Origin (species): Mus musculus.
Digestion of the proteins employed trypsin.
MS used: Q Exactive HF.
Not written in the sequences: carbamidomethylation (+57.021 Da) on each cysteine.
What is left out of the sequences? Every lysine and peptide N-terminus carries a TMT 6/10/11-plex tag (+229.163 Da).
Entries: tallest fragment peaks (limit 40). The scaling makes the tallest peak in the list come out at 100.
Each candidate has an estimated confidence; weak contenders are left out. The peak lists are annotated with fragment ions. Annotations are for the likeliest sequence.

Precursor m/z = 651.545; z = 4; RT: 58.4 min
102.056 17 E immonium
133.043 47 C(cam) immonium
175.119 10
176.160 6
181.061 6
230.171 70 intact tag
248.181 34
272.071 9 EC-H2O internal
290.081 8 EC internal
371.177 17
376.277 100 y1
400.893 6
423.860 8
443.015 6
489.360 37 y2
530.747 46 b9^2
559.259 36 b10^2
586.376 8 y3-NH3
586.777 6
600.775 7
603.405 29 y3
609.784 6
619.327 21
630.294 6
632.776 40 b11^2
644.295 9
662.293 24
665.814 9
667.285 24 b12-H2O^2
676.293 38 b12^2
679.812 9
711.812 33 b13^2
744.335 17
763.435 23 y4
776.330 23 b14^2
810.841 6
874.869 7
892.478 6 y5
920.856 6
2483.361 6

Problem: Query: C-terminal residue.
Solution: Lysine (K).

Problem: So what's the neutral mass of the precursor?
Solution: Using (m/z − 1.00728) × 4, the mass is 2602.151 Da.

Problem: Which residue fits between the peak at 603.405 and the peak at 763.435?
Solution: The distance between the peaks is 160.030, which fits the residue mass of cysteine (C) with carbamidomethylation, 160.031.

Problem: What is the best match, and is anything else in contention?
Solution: GSDRDGGADGM[Oxidation]SAECECNIK, probability 0.99

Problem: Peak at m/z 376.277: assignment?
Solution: m/z: 376.277 | Ion: y1 | Description: the last residue (K), charge 1+

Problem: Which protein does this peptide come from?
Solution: Desmoglein-1 (DSG1, Q02413, Homo sapiens), residues 239 to 258.

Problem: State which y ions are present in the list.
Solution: y1, y2, y3, y4 and y5.